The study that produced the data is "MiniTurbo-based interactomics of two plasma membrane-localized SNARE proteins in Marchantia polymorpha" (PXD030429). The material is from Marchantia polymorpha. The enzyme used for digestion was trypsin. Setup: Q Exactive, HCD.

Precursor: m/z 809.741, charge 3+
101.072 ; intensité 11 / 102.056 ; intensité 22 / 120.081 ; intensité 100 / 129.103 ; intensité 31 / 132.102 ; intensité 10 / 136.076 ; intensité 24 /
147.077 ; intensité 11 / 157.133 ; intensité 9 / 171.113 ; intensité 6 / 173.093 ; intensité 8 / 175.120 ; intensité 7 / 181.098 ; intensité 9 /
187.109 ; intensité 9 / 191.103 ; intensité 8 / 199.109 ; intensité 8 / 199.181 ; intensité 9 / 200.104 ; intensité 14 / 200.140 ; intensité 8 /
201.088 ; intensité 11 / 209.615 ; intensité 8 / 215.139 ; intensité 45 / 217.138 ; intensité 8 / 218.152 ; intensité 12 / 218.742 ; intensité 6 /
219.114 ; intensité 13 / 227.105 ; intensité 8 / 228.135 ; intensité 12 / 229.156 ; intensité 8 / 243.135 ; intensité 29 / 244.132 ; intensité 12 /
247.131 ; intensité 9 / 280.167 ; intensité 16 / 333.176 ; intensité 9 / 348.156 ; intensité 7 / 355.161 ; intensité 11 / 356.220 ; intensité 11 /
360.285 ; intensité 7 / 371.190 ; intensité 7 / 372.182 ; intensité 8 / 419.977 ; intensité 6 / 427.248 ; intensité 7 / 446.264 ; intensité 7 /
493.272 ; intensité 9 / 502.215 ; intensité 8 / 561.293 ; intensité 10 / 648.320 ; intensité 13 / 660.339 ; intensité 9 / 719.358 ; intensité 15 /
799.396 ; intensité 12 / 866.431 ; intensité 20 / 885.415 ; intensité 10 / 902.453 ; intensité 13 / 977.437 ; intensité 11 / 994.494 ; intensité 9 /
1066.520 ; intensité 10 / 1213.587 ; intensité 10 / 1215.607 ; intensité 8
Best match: LELAQFAELEAFAQFASDLDKA [almost certain, 99%]
Modified residues: none
Theoretical neutral mass: 2426.2006 Da
Backbone bonds with an ion: 13 of 21
Observed mass: 2426.201 Da
Peak identities: imm. F (120.08); a2 (215.14); b2 (243.14); imm. E (102.06); y8 (866.43); y7 (719.36); int. AQ (200.10); b8 (902.45); int. FA (219.11); y6 (648.32); y2 (218.15); int. DK (244.13); imm. Q (101.07); b3 (356.22); int. AE (201.09); y5 (561.29); y3 (333.18); y9 (994.49); b11 (1215.61); int. AE-CO (173.09); y2-H2O (200.14); y4 (446.26); int. FAE (348.16); b4 (427.25)